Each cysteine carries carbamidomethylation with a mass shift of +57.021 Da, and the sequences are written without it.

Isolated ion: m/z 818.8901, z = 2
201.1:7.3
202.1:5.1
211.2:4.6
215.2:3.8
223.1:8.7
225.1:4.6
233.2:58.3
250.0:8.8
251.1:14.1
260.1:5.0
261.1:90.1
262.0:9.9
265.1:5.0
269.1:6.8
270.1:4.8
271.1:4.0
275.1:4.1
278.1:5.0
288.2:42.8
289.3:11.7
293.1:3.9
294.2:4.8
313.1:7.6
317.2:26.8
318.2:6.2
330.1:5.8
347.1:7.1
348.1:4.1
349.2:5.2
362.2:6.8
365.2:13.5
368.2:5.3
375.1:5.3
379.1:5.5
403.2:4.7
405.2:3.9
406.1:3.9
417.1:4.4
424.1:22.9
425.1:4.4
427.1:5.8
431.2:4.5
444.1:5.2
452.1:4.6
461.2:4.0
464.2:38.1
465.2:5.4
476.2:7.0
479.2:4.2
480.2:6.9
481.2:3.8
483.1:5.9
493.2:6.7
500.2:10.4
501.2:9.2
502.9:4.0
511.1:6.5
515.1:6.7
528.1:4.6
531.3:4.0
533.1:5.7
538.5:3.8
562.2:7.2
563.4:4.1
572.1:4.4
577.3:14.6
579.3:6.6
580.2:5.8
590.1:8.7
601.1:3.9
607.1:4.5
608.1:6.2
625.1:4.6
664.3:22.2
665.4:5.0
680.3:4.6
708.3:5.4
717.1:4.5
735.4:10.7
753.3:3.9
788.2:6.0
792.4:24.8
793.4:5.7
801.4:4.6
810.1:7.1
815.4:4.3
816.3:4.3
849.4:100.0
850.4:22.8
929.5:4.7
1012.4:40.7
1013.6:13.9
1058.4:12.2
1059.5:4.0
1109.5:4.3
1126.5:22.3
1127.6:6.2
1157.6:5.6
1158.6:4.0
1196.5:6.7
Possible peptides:
1. MEYSNYGGASLFGLK [confident]
Chemical formula: C74H109N17O23S
Monoisotopic mass: 1635.7603 Da
Mass error: +3.3 ppm
Intensity explained: 57%
Cleavages seen: 12 of 14
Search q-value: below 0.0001
Organism: Bacillus subtilis
Fragment annotation:
a2	233.2
y2	260.1
b2	261.1
y3	317.2
b3-H2O	406.1
b3	424.1
b3 13C	425.1
y4	464.2
y4 13C	465.2
a4	483.1
b4-H2O	493.2
b4	511.1
y5	577.3
b5-H2O	607.1
b5-NH3	608.1
y6	664.3
y6 13C	665.4
y7	735.4
b6	788.2
y8	792.4
y8 13C	793.4
y9	849.4
y9 13C	850.4
y10	1012.4
y10 13C	1013.6
y11-NH3	1109.5
y11	1126.5
y11 13C	1127.6
y12-NH3	1196.5

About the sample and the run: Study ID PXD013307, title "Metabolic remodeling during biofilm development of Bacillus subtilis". Biological source: Bacillus subtilis subsp. subtilis NCIB 3610 = ATCC 6051 = DSM 10. Sample details: strain: NCIB 3610; material: pellicle biofilm cells; time: 32 h. Cleavage enzyme: trypsin. Peptide fragmentation: HCD. Fragment tolerance: 0.5 m/z.